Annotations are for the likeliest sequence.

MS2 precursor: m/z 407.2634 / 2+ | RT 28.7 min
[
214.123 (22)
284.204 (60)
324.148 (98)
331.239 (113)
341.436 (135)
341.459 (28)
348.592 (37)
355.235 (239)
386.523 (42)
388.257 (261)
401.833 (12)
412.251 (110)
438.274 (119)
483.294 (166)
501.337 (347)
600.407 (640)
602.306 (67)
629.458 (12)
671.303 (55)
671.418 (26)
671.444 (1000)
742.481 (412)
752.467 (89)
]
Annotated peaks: 671.444 y7; 600.407 y6; 742.481 y8; 501.337 y5; 388.257 y4; 355.235 int(AAVL); 483.294 b6; 331.239 y3
Leading candidate: AAAVLGAIK (confidence 99%)
Molecular formula: C37H68N10O10
Calculated mass: 812.5120 Da
Precursor error: +0.3 ppm
Share of listed intensity explained: 78%
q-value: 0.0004
Source protein: Uncharacterized protein (CHLRE_09g415550v5, A8J4Z4)
Organism: Chlamydomonas reinhardtii
Precursor neutral mass: 812.512 Da

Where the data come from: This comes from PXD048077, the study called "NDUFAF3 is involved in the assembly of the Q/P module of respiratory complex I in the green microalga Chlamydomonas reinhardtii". The material is from Chlamydomonas reinhardtii. Recorded for this sample: material: purified mitochondria; extract: immunoprecipitation eluate. Protease for the digest: trypsin. MS/MS acquired on Q Exactive.